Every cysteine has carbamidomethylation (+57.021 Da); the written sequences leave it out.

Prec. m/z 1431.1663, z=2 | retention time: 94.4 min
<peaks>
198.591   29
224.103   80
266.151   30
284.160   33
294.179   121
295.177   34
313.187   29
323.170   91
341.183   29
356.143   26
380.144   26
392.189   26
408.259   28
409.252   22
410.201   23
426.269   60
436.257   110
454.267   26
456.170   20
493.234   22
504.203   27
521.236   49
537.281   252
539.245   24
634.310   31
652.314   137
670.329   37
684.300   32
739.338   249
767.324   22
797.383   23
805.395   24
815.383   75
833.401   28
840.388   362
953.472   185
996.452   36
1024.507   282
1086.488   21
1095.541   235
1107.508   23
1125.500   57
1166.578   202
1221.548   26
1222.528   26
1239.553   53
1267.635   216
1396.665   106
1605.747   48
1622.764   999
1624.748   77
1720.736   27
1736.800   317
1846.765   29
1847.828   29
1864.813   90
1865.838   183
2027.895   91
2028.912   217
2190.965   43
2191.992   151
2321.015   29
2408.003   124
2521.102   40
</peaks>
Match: GPSVLSEYYENPEETAAALTSDGWFK, probability 99%
Mods: none
Elemental formula: C129H185N29O45
Precursor mass error: +3.5 ppm
Cleavages seen: 19 of 25
Order not shown by the fragments: G1-V4, P12-E13, G23-W24, F25-K26
Peak labels: 224.103 is b3-H2O, 266.151 is int(PSV-H2O), 284.160 is int(PSV), 294.179 is y2, 313.187 is a4, 323.170 is b4-H2O, 341.183 is b4, 356.143 is int(PEE), 380.144 is int(SEY), 426.269 is a5, 436.257 is b5-H2O, 454.267 is b5, 537.281 is y4, 652.314 is y5, 670.329 is b7, 739.338 is y6, 815.383 is b8-H2O, 833.401 is b8, 840.388 is y7, 953.472 is y8, 996.452 is b9, 1024.507 is y9, 1095.541 is y10, 1107.508 is b10-H2O, 1125.500 is b10, 1166.578 is y11, 1221.548 is b11-H2O, 1222.528 is b11-NH3, 1239.553 is b11, 1267.635 is y12, 1396.665 is y13, 1605.747 is y15-NH3, 1622.764 is y15, 1736.800 is y16, 1847.828 is y17-H2O, 1865.838 is y17, 2028.912 is y18, 2191.992 is y19, 2321.015 is y20, 2521.102 is y22

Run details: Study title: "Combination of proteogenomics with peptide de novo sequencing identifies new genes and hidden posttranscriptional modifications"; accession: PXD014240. Origin (species): Sordaria macrospora. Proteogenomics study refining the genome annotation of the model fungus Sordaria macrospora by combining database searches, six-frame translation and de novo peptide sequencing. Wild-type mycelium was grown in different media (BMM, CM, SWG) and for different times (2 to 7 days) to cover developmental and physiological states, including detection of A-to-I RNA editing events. Experimental condition: strain: R19027 (wild type); genotype: wild type; genome: PRJNA391581; material: mycelium; time: 7 days; medium: BMM liquid medium; method: trypsin digestion, pH 8. Proteins were subjected to digestion with trypsin.